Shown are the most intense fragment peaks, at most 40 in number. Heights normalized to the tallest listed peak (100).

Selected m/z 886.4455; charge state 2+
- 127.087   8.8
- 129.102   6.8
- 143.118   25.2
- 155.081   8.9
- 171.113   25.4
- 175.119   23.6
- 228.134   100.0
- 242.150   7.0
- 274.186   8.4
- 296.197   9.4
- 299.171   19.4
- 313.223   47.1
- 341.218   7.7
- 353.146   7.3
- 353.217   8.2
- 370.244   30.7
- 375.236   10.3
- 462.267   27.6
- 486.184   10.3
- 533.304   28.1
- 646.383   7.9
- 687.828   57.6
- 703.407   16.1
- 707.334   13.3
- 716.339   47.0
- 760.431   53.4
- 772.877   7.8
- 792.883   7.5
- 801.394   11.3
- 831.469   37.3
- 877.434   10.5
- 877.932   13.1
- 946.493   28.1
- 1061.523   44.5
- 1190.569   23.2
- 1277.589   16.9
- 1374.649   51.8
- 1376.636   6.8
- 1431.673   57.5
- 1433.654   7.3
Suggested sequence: VAGLGPSEDDAGGLASTVR, high, 99%
Mods: none; Elemental formula: C73H122N22O29; Mass error: +0.9 ppm; Residues the ladder does not order: V1-A2
Peak assignments:
* 127.09 = int. GP-CO
* 143.12 = a2
* 155.08 = int. GP
* 171.11 = b2
* 175.12 = y1
* 228.13 = b3
* 242.15 = int. AGL
* 274.19 = y2
* 299.17 = int. AGLG
* 313.22 = a4
* 341.22 = b4
* 375.24 = y3
* 462.27 = y4
* 533.30 = y5
* 646.38 = y6
* 687.83 = y14 2+
* 703.41 = y7
* 707.33 = y15-H2O 2+
* 716.34 = y15 2+
* 760.43 = y8
* 772.88 = y16 2+
* 792.88 = y17-NH3 2+
* 801.39 = y17 2+
* 831.47 = y9
* 877.43 = precursor-H2O 2+
* 877.93 = precursor-NH3 2+
* 946.49 = y10
* 1061.52 = y11
* 1190.57 = y12
* 1277.59 = y13
* 1374.65 = y14
* 1431.67 = y15

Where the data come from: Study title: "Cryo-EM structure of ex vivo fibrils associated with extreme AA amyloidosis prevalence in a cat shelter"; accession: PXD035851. Source organism: Felis catus. AA amyloid fibrils were extracted post-mortem from the kidney of a domestic short hair cat that died of renal failure in a shelter with high AA amyloidosis prevalence. The fibril extract was analysed by cryo-EM for structure and by LC-MS/MS to identify the fibril protein (serum amyloid A). There is a single proteomics run and no comparison groups. Sample conditions: strain: domestic short hair; material: kidney; health: AA amyloidosis with renal failure; setting: animal shelter. The sample was digested using trypsin. Fragment spectra were generated by HCD and measured on Q Exactive.